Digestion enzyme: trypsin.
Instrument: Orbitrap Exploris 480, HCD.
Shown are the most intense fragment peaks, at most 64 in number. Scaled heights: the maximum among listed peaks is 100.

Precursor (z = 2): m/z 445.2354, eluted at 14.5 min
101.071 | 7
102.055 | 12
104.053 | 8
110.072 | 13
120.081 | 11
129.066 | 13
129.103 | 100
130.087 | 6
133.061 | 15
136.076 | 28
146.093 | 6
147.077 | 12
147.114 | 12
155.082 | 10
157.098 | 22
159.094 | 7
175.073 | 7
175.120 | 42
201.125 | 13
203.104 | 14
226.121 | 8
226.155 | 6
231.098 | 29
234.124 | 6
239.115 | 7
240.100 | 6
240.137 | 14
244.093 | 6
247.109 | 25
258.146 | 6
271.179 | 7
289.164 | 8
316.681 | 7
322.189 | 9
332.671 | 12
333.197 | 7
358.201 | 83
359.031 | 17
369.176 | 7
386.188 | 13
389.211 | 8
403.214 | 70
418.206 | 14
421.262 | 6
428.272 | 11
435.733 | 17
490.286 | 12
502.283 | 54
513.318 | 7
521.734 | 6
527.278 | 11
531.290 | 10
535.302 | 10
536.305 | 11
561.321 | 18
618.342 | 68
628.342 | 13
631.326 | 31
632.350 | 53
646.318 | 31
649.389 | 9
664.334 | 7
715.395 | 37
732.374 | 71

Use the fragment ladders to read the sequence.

Precursor m/z 445.2354 at 2+ works out to 888.456 Da neutral mass.

y-ion ladder, read starting at the C-terminus, from H2O plus a proton (19.018):
y1 175.120: +156.102 = R
y 490.286: +315.166 = a gap of unknown composition
y 561.321: +71.035 = A
y 618.342: +57.021 = G
y 715.395: +97.053 = P
From the last y ion to the whole peptide (MH+): 174.07 = a mass that would fit S + S

These steps get as far as <gap 174.07>PGA<gap 315.166>R, leaving the gaps open.

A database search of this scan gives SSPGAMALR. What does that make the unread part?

The gap of 174.07 is SS, calculated 174.064.
The gap of 315.166 is MAL, calculated 315.162.
Peptide mass: 888.449 Da (calculated).

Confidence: high
Peak annotations: Imm-M = 104.053, a2 = 147.077, b2 = 175.073, y1 = 175.120, internal PGA = 226.121, y2-NH3 = 271.179, y7++ = 358.201, y4 = 490.286, y5 = 561.321, y6 = 618.342, y7 = 715.395
Further peaks fit a co-eluting peptide: GVTEVPMR/2 at m/z 444.74, with b2 = 157.098, b3 = 258.146, y3 = 403.214, y4 = 502.283, y5 = 631.326, y6 = 732.374